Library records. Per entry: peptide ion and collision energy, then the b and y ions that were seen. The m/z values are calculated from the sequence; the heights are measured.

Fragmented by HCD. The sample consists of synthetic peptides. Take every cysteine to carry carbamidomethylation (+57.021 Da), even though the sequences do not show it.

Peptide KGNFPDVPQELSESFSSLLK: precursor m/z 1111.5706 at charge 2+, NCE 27
* 147.113/68 <y1>
* 260.197/110 <y2>
* 300.167/58 <b3>
* 373.281/78 <y3>
* 447.235/305 <b4>
* 460.313/59 <y4>
* 547.345/88 <y5>
* 613.314/54 <b11^2+>
* 659.315/269 <b6>
* 758.383/876 <b7>
* 764.868/88 <b14^2+>
* 781.445/133 <y7>
* 888.457/75 <y16^2+>
* 997.520/156 <y9>
* 1047.523/78 <y19^2+>
* 1110.604/79 <y10>
* 1112.537/568 <b10>
* 1225.621/120 <b11>
* 1239.647/76 <y11>
* 1441.696/103 <b13>
* 1464.758/1000 <y13>
* 1563.826/231 <y14>
* 1775.906/370 <y16>
* 1849.860/54 <b17>
* 1962.944/88 <b18>

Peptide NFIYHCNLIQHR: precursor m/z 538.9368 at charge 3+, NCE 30
* 175.119/152 <y1>
* 262.119/202 <b2>
* 277.164/21 <y4^2+>
* 312.178/100 <y2>
* 375.203/73 <b3>
* 440.236/465 <y3>
* 470.743/35 <y7^2+>
* 539.272/1000 <y8^2+>
* 553.320/273 <y4>
* 620.804/490 <y9^2+>
* 666.405/77 <y5>
* 677.346/551 <y10^2+>
* 750.880/95 <y11^2+>
* 780.448/162 <y6>
* 940.478/346 <y7>
* 949.398/24 <b7>
* 1077.537/55 <y8>

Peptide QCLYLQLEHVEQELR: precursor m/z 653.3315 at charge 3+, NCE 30
* 175.119/164 <y1>
* 288.203/281 <y2>
* 289.096/145 <b2>
* 455.741/354 <y7^2+>
* 520.262/106 <y8^2+>
* 545.304/114 <y4>
* 576.804/226 <y9^2+>
* 640.833/356 <y10^2+>
* 674.347/326 <y5>
* 697.375/1000 <y11^2+>
* 773.415/288 <y6>
* 778.907/767 <y12^2+>
* 835.449/555 <y13^2+>
* 910.474/209 <y7>
* 915.464/211 <y14^2+>
* 1039.517/181 <y8>
* 1152.601/119 <y9>